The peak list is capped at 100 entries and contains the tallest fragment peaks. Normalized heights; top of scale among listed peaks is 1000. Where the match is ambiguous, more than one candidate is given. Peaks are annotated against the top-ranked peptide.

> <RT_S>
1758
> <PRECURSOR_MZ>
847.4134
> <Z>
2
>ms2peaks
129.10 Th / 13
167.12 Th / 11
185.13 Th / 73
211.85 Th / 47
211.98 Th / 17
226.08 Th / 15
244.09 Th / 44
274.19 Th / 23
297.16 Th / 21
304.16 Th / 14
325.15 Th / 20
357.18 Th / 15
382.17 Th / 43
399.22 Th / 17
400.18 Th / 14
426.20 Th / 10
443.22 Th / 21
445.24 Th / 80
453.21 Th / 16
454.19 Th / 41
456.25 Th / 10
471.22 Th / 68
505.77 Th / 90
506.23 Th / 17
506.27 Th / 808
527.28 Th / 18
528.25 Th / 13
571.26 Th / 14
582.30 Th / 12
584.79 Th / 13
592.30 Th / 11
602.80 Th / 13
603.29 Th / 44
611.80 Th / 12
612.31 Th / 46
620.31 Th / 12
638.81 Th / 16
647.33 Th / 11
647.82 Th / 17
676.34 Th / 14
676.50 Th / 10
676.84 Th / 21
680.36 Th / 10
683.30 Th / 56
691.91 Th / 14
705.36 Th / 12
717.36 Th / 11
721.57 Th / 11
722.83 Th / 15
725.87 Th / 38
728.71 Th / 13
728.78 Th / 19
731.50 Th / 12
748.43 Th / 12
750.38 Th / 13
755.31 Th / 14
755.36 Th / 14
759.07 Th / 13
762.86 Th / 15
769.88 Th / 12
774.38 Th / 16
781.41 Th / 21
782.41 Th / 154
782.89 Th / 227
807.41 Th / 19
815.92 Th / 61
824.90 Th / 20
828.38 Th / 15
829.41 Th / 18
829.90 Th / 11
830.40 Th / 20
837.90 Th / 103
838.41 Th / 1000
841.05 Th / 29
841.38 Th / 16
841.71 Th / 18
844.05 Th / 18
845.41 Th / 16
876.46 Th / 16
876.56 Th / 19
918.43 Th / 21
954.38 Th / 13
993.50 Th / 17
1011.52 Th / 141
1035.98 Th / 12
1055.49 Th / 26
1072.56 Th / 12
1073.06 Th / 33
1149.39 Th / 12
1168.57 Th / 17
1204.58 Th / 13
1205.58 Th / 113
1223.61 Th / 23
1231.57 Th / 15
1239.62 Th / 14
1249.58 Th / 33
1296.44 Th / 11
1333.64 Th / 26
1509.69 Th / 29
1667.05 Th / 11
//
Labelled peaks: 185.13 (y1), 445.24 (y3), 1011.52 (y8), 506.27 (y8^2+), 1223.61 (y10), 612.31 (y10^2+), 647.82 (y11^2+), 676.34 (y12^2+), 725.87 (y13^2+), 782.89 (y14^2+), 244.09 (b2), 400.18 (b4), 471.22 (b5), 683.30 (b7), 1249.58 (b12), 1509.69 (b14), 167.12 (y1-H2O), 638.81 (y11-H2O^2+), 1333.64 (y12-H2O), 717.36 (y13-NH3^2+), 774.38 (y14-NH3^2+), 226.08 (b2-H2O), 325.15 (b3-H2O), 382.17 (b4-H2O), 453.21 (b5-H2O), 454.19 (b5-NH3), 1231.57 (b12-H2O), 443.22 (a5), 838.41 (parent-H2O^2+), 676.84 (y12^2+ M+1)
Call: ENVGAPDGQQSR[Label:13C(6)15N(4)]PYR[Label:13C(6)15N(4)]
How sure: high, 99%
Formula: C57[13C]12H108N16[15N]8O25; Calculated mass: 1692.8083 Da; Precursor error: +2.3 ppm; Bonds covered: 8 of 14; Source protein: LD07162p (vig, Q9V426); Location: 178-192; Protein's organism: Drosophila melanogaster; Neutral mass: 1692.812 Da; Order taken from the database: P6-D7, G8-R12, P13-Y14

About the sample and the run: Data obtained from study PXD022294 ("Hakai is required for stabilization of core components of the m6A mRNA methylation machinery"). Sample: Drosophila melanogaster. Conditions of this sample: strain: S2R+; material: cells; silac mix: Hakai knockdown (heavy) vs lacZ control knockdown (light), forward. Digestion was done with trypsin. MS/MS on Q Exactive Plus, fragmentation by HCD.